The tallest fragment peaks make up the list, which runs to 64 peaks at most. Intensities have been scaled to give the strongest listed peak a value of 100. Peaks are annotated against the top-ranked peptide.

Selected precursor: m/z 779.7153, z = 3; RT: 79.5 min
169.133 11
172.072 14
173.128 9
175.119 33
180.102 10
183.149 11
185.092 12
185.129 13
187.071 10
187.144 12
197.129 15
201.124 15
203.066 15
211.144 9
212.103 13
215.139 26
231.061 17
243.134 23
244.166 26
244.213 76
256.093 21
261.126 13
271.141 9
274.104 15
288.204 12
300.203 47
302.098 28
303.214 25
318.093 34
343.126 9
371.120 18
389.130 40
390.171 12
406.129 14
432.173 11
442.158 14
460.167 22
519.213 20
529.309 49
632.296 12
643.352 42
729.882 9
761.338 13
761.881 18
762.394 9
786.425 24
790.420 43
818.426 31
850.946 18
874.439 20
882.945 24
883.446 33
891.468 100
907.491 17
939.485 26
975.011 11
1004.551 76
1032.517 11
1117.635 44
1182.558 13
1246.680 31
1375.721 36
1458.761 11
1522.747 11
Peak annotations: 175.119 is y1 +R | 303.214 is y2 +K | 529.309 is y4 +PE | 643.352 is y5 +N | 790.420 is y6 +F | 891.468 is y7 +T | 1004.551 is y8 +L | 1117.635 is y9 +L | 1246.680 is y10 +E | 1375.721 is y11 +E | 1522.747 is y12 +M[Oxidation] | 761.881 is y12++ | 818.426 is y13++ +L | 882.945 is y14++ +E | 939.485 is y15++ +L | 975.011 is y16++ +A | 1032.517 is y17++ +D | 274.104 is b3 +ASD | 389.130 is b4 +D | 460.167 is b5 +A | 874.439 is y7-NH3 | 1458.761 is y12-CH4SO | 729.882 is y12-CH4SO++ | 786.425 is y13-CH4SO++ | 850.946 is y14-CH4SO++ | 907.491 is y15-CH4SO++ | 256.093 is b3-H2O | 371.120 is b4-H2O | 442.158 is b5-H2O | 432.173 is a5 | 185.129 is int AL | 187.071 is int DA | 187.144 is int LT-CO | 197.129 is int LT-H2O | 203.066 is int SD | 212.103 is int NP | 215.139 is int LT | 231.061 is int DD | 243.134 is int LE | 261.126 is int LM[Oxidation] | 302.098 is int DDA | 318.093 is int SDD | 390.171 is int ELM[Oxidation] | 406.129 is int M[Oxidation]EE | 519.213 is int ELM[Oxidation]E | 883.446 is y14++ isotope
Candidate: ASDDALELM[Oxidation]EELLTFNPEKR
Chance of being right: 99%
Modified residues: oxidation on M9
Theoretical neutral mass: 2336.1206 Da
Matched intensity: 78%
Bonds covered: 16 of 19
Protein match: Mitogen-activated protein kinase (EHI_073650, A0A8U0WPV9)
Organism: Entamoeba histolytica

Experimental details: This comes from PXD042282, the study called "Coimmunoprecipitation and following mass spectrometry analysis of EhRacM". The biological material was derived from Entamoeba histolytica HM-1:IMSS. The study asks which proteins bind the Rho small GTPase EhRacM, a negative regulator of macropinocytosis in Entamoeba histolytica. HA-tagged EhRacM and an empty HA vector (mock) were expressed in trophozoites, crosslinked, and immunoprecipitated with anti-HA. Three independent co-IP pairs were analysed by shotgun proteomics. Recorded for this sample: strain: HM-1:IMSS; material: trophozoites; genotype: empty vector (pEhEx-HA mock); treatment: DSP crosslinking; medium: BIS medium; extract: anti-HA co-immunoprecipitation eluate. Enzyme: trypsin. Acquisition instrument: Orbitrap Fusion Lumos.